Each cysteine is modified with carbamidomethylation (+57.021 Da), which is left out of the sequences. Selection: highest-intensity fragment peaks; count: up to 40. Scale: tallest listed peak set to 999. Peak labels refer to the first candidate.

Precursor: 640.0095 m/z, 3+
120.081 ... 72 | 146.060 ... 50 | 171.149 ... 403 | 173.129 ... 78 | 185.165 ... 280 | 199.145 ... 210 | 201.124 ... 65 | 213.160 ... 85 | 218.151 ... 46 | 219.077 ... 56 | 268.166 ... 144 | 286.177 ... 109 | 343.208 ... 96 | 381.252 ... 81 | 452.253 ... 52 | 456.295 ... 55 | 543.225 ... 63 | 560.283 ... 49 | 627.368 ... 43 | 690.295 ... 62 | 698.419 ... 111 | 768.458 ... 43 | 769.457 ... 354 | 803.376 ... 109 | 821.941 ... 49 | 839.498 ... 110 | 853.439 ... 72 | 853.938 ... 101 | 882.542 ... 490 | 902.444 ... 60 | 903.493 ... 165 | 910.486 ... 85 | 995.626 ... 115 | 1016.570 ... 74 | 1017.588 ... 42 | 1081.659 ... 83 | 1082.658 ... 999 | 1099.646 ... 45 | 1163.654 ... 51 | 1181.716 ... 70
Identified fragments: none
Assignment: no peptide assigned

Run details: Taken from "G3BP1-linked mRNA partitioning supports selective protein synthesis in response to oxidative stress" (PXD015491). organism=Homo sapiens. SILAC (13C6-Arg, D4-Lys); APEX-G3BP1 or empty-vector APEX biotin-tyramide/H2O2 proximity labelling; streptavidin bead pull-down; light and heavy pull-downs mixed; Orbitrap Fusion Lumos LC-MS/MS. Experimental condition: strain: PC-3; material: cells; extract: streptavidin pull-down of APEX-biotinylated proteins; silac mix: light empty-vector APEX control and heavy APEX-G3BP1. The enzyme used for digestion was trypsin. Precursors were fragmented using HCD; instrument: Orbitrap Fusion Lumos.